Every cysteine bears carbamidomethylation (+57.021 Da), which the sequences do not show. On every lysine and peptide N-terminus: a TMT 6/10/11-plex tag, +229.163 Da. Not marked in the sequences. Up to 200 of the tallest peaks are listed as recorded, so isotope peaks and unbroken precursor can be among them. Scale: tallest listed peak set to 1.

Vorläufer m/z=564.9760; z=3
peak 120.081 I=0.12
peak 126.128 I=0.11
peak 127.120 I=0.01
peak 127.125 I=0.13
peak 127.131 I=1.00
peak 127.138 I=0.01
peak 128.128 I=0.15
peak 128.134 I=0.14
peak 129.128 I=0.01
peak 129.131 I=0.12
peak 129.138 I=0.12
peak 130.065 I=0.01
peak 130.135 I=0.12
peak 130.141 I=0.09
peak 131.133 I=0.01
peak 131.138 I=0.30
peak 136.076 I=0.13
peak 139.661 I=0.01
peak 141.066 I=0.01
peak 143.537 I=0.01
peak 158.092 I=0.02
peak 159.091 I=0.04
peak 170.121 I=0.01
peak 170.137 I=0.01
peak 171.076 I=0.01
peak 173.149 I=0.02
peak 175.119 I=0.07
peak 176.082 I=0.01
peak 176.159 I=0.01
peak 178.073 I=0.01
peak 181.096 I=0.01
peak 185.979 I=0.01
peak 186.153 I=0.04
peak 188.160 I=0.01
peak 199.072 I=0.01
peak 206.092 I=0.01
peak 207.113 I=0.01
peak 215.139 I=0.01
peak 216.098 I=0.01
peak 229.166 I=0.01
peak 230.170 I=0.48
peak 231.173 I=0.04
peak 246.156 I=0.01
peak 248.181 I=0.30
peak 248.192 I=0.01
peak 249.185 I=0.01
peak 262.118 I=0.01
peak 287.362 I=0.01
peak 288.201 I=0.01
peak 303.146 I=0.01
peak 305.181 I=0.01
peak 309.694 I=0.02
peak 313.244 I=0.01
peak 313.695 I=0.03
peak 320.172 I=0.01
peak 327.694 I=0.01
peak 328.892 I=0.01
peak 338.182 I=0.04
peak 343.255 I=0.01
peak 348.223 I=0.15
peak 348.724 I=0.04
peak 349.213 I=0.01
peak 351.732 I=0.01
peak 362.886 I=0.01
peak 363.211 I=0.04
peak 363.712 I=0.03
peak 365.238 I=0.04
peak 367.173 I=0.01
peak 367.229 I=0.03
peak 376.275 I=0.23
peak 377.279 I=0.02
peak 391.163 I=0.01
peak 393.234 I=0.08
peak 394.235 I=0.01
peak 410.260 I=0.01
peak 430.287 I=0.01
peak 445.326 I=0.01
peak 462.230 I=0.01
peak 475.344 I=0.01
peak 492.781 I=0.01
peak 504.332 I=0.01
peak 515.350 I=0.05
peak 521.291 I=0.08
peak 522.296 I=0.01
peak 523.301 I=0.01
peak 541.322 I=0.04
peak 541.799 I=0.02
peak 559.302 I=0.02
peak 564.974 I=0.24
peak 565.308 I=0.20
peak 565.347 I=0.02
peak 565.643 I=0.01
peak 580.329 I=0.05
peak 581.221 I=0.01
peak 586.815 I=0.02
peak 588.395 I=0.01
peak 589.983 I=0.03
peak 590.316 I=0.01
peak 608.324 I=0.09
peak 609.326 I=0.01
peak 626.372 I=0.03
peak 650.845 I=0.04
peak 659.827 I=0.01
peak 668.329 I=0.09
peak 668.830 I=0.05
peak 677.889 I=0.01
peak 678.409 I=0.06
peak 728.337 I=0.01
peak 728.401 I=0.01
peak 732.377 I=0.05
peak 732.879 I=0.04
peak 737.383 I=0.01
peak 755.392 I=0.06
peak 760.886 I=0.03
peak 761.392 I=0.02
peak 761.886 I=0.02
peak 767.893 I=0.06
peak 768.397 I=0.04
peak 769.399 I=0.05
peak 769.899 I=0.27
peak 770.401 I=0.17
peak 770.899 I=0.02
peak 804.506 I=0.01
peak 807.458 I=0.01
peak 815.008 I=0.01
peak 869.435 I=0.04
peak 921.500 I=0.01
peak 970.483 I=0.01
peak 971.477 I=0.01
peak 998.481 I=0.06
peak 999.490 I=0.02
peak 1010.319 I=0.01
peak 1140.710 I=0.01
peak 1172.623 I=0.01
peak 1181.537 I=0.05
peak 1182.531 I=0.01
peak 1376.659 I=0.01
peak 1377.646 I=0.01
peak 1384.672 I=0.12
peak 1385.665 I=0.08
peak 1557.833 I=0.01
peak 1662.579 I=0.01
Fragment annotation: 376.275 [y1 +K]; 348.223 [y3^2 +YR]; 1172.623 [y7]; 586.815 [y7^2]; 650.845 [y8^2 +Q]; 393.234 [b1 +Y]; 521.291 [b2 +Q]; 608.324 [b3 +S]; 755.392 [b4 +F]; 869.435 [b5 +N]; 998.481 [b6 +E]; 515.350 [y2-NH3]; 678.409 [y3-NH3]; 807.458 [y4-NH3]; 921.500 [y5-NH3]; 737.383 [b4-H2O]; 365.238 [a1]; 580.329 [a3]; 970.483 [a6]; 559.302 [precursor-NH3^3]; 564.974 [precursor^3]; 391.163 [int. FNE]; 120.081 [imm(F)]; 136.076 [imm(Y)]; 230.170 [intact tag]; 126.128 [reporter]; 127.120 [reporter]; 127.125 [reporter]; 127.131 [reporter]; 127.138 [reporter]; 128.128 [reporter]; 128.134 [reporter]; 129.128 [reporter]; 129.131 [reporter]; 129.138 [reporter]; 130.135 [reporter]; 130.141 [reporter]; 131.133 [reporter]; 131.138 [reporter]; 231.173 [intact tag 13C]; 348.724 [y3^2 13C]; 377.279 [y1 13C]; 394.235 [b1 13C]; 522.296 [b2 13C]; 565.308 [precursor^3 13C]; 565.643 [precursor^3 13C2]; 609.326 [b3 13C]; 999.490 [b6 13C]
Suggested sequence: YQSFNEYRK (prob. 99%)
Theoretical neutral mass: 1691.9037 Da
Error: +1.5 ppm
Intensity explained: 65%
Backbone bonds with an ion: 7 of 8
Neutral mass: 1691.906 Da

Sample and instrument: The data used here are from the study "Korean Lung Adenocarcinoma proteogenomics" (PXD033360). Sample organism: Homo sapiens. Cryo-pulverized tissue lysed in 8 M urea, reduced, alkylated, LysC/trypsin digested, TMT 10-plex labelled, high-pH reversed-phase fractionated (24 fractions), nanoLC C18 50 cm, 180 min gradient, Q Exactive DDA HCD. Conditions of this sample: material: lung tissue; clinical group: never-smoker lung adenocarcinoma without EGFR or ALK alteration; extract: tryptic peptides, high-pH reversed-phase fraction, global proteome; fraction: 6. enzyme=trypsin. Acquisition: HCD on Q Exactive.